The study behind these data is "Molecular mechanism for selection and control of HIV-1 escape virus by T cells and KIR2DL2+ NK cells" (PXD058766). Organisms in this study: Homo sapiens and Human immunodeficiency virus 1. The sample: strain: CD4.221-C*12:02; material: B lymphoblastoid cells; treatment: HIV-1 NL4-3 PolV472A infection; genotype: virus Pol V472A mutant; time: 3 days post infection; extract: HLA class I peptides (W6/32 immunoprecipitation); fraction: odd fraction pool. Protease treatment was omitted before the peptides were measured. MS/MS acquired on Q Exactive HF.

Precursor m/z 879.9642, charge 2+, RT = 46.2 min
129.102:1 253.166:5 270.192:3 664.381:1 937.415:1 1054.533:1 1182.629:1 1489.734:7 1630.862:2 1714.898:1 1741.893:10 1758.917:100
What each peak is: p 1758.917; y(11) 1489.734; b(2)-17 253.166; b(2) 270.192; y(7) 937.415
Hits:
* IRPLWRHYFQNTQ	0.60